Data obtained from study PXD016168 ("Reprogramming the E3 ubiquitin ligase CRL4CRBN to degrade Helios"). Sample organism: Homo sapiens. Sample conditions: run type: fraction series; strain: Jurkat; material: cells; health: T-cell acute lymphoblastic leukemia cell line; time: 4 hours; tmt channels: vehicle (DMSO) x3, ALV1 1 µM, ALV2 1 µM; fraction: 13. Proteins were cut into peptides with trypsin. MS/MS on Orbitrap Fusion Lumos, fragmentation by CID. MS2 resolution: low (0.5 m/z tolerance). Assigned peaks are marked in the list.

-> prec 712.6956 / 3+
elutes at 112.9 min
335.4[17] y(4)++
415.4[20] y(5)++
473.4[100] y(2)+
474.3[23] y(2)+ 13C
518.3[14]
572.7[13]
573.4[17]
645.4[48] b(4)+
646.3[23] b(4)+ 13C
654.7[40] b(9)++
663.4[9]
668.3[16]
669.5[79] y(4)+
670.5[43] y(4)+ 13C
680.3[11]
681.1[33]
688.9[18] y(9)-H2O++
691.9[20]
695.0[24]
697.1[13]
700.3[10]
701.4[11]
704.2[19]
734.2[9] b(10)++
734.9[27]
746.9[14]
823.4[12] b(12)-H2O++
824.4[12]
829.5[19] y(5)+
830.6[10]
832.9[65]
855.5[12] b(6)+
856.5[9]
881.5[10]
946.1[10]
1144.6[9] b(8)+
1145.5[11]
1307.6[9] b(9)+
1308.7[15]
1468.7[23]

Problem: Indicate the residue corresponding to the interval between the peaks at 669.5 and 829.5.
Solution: It works out to 160.0, which fits cysteine (C) with carbamidomethylation (residue mass 160.0).

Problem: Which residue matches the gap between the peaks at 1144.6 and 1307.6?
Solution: Subtraction gives 163.0, which matches the residue mass of tyrosine (Y) (163.1).

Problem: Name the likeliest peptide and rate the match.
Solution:
- [TMT6plex]-SC[Carbamidomethyl]PAPLC[Carbamidomethyl]EYC[Carbamidomethyl]PVPK[TMT6plex], 99%

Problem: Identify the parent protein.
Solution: Zinc finger CCHC domain-containing protein 7 (ZCCHC7, Q8N3Z6), residues 277 to 290.

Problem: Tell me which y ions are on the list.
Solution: y2, y4 and y5.

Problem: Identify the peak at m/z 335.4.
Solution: Assignment for m/z 335.4: y(4)++, i.e. the last 4 residues (PVPK), charge 2+.